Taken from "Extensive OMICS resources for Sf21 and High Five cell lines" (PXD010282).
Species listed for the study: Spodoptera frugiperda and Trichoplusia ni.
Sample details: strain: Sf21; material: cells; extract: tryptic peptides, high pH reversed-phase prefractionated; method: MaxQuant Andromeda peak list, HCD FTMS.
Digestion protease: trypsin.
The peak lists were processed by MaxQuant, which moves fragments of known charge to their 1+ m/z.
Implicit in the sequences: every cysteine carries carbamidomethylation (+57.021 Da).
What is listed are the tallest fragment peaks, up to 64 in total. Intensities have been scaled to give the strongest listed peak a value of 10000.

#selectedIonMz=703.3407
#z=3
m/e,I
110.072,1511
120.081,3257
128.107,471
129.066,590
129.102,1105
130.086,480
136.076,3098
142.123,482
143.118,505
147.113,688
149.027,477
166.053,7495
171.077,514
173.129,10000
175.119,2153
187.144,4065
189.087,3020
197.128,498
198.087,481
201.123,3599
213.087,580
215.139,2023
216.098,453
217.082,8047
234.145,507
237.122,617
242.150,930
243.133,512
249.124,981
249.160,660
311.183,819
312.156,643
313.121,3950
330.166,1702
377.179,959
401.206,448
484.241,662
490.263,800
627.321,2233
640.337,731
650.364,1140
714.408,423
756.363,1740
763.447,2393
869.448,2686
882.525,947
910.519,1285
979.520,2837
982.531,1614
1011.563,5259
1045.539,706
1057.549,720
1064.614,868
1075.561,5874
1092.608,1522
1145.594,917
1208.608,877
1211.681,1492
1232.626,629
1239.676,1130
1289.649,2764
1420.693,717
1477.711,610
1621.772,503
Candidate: SIAGGTGSGMGSYILEHLSDR (near certain, 99%)
Calculated mass: 2107.0004 Da; Error: -0.1 ppm; Explained intensity: 35%; Bonds covered: 14 of 20; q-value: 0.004; Measured neutral mass: 2107.000 Da; Specificity: one end was not made by the enzyme; Residues the ladder does not order: S1-I2, A3-T6, G7-S8, S19-D20
Ions assigned: 175.119 -> y1 +R; 377.179 -> y3 +SD; 490.263 -> y4 +L; 627.321 -> y5 +H; 756.363 -> y6 +E; 869.448 -> y7 +L; 982.531 -> y8 +I; 1145.594 -> y9 +Y; 1232.626 -> y10 +S; 1289.649 -> y11 +G; 1420.693 -> y12 +M; 1477.711 -> y13 +G; 1621.772 -> y15 +GS; 201.123 -> b2 +SI; 237.122 -> y4-NH3++; 173.129 -> a2; 198.087 -> int. GGT-H2O; 216.098 -> int. GGT; 242.150 -> int. IAG; 110.072 -> Imm-H; 136.076 -> Imm-Y